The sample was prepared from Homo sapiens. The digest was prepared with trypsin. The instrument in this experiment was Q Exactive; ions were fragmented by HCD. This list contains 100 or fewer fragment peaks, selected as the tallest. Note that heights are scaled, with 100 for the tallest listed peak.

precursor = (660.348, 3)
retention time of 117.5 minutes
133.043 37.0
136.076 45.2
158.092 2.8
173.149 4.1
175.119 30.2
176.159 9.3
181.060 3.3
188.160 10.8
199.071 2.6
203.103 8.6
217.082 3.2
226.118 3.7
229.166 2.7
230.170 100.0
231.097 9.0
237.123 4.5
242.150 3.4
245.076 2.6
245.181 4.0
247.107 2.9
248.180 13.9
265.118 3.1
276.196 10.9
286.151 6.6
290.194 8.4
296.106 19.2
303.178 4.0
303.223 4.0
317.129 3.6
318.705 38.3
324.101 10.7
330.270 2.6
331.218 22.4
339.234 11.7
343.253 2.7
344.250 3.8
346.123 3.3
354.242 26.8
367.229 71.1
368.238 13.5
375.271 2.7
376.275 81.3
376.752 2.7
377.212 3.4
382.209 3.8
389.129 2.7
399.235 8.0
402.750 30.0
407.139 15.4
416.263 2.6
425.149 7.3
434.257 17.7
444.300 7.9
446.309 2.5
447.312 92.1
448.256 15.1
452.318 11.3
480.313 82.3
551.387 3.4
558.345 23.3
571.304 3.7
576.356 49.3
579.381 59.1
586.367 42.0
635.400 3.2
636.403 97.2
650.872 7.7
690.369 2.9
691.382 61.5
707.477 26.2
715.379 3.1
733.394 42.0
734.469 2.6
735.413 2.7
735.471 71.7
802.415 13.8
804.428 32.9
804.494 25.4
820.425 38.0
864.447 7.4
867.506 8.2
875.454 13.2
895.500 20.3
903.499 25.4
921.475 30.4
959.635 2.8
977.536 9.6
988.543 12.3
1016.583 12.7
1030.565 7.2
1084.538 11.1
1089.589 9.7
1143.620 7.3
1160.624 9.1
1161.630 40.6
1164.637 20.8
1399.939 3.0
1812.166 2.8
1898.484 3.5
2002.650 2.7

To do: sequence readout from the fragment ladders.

With a charge of 3+, the precursor at m/z 660.348 amounts to 1978.022 Da as a neutral molecule.

y series | from C-terminus | start H2O + H+ (19.018):
y1 376.275: +357.257 = K(+229.16)
y2 447.312: +71.037 = A
y3 576.356: +129.044 = E
y4 691.382: +115.026 = D
y5 820.425: +129.043 = E
y6 921.475: +101.050 = T
y7 1084.538: +163.063 = Y
Step from the final y ion to the whole peptide (MH+): 894.49 = unidentified residues

In the b series, reading runs from the N-terminus and begins at a proton (1.007):
b1 367.229: +366.222 = H with the terminal +229.16
b2 480.313: +113.084 = L/I
b3 579.381: +99.068 = V
b4 636.403: +57.022 = G
b5 735.471: +99.068 = V
b6 895.500: +160.029 = C(+57.02)

Peptide: (tmt)-HLVGVC(cam)YTEDEAK(tmt) | calculated mass: 1978.024 Da. The mass differences alone cannot distinguish L from I.

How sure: firm
What each peak is:
immonium C(cam) 133.043
immonium Y 136.076
TE-CO internal 203.103
ED-CO internal 217.082
whole tag 230.170
TE internal 231.097
YT-CO internal 237.123
ED internal 245.076
YT-H2O internal 247.107
YT internal 265.118
b3++ 290.194
C(cam)Y-CO internal 296.106
GVC(cam) internal 317.129
b4++ 318.705
C(cam)Y internal 324.101
a1+ 339.234
TED internal 346.123
b1+ 367.229
b5++ 368.238
y1+ 376.275
C(cam)YT-H2O internal 407.139
C(cam)YT internal 425.149
y2+ 447.312
b6++ 448.256
a2+ 452.318
b2+ 480.313
a3+ 551.387
y3-H2O+ 558.345
b8-H2O++ 571.304
y3+ 576.356
b3+ 579.381
b4+ 636.403
y4+ 691.382
a5+ 707.477
b5+ 735.471
y5-H2O+ 802.415
y5+ 820.425
a6+ 867.506
b6+ 895.500
y6+ 921.475
y7+ 1084.538